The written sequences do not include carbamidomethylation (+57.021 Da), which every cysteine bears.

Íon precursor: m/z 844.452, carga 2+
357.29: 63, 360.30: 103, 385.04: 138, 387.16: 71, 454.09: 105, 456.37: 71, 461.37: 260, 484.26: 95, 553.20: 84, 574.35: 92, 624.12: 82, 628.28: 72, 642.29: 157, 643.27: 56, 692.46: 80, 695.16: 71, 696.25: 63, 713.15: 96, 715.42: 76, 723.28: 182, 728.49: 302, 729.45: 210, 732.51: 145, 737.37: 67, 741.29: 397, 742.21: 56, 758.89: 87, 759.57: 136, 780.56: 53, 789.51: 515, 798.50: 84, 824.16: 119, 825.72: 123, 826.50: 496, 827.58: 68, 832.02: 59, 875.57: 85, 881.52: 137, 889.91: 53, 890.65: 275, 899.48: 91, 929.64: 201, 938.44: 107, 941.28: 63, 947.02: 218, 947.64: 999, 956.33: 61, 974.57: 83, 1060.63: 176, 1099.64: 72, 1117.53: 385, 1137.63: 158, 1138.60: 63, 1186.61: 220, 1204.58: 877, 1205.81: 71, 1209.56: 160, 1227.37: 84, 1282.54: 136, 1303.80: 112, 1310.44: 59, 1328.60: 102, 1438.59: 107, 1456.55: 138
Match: VDGLVSGIGTGGTITGAGR, 99%
Mods: none
Formula: C70H122N22O26
Calculated mass: 1686.8901 Da
Cleavages seen: 12 of 18
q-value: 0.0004
Observed mass: 1686.889 Da
Peak identities: y4 at 360.30, y5 +T at 461.37, y6 +I at 574.35, y8 +GT at 732.51, y9 +G at 789.51, y10 +T at 890.65, y11 +G at 947.64, y12 +I at 1060.63, y13 +G at 1117.53, y14 +S at 1204.58, y15 +V at 1303.80, y17++ +GL at 737.37, b4 at 385.04, b5 +V at 484.26, b7 +SG at 628.28, b8 +I at 741.29, b9 +G at 798.50, b10 +T at 899.48, b11 +G at 956.33, b15 at 1328.60, y8-NH3 at 715.42, y13-H2O at 1099.64, y14-H2O at 1186.61, y17-H2O++ at 728.49, b6-H2O at 553.20, b8-H2O at 723.28, b9-H2O at 780.56, b10-H2O at 881.52, b11-H2O at 938.44, b14-H2O at 1209.56, a4 at 357.29, a5 at 456.37, b8 13C at 742.21

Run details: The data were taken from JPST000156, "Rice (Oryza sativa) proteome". The sample derives from Oryza sativa. Shotgun proteogenomics of undifferentiated cultured rice cells to build a proteome database that maps peptides to the rice genome and finds novel gene features. Tryptic digests were analysed unfractionated or after strong cation exchange or isoelectric focusing fractionation. The sample: material: undifferentiated cultured cells; extract: tryptic digest. Proteins were subjected to digestion with trypsin. Instrument for these spectra: LTQ Orbitrap. Low-resolution MS/MS; allow 0.5 m/z on fragment masses.